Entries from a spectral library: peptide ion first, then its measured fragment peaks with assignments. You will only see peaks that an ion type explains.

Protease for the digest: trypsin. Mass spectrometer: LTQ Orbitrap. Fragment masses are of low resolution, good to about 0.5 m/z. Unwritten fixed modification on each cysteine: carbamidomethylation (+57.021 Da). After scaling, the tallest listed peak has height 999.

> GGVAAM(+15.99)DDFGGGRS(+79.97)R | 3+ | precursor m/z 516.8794
214.15	33	b3
285.21	33	b4
356.13	22	b5
446.01	83	y12+++
548.62	117	y10-H3PO4++
597.32	129	y10++
619.52	290	y12-H3PO4++
632.92	431	y11++
668.57	999	y12++
Match confidence: near certain

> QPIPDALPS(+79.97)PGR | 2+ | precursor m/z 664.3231
329.22	136	y3
339.24	27	b3
446.50	92	y9-H3PO4++ or y8++
495.34	404	y5-H3PO4 or y9++
534.30	47	b5-NH3
551.94	84	y10++
593.30	670	y5
655.32	999	prec-H2O++
706.38	67	y6
717.40	25	b7-H2O
718.33	269	b7-NH3
719.45	43	b7-NH3 13C
777.50	83	y7
901.63	32	b9-H3PO4
989.56	130	y9
990.60	26	y9 13C
Match confidence: near certain

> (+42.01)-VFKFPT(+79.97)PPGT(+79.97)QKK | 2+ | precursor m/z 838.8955
546.32	816	b4-H2O
564.41	787	b4
640.38	123	y6-H3PO4
661.43	157	b5
695.12	136	y11++
719.32	999	y12-H3PO4++
744.34	578	b6-H3PO4
745.41	331	b6-H3PO4 13C
830.22	347	prec-H2O++
995.55	215	b9-H3PO4
1015.52	612	y9-H3PO4
1113.47	738	y9
1162.70	195	y10-H3PO4
1260.67	185	y10
Match confidence: near certain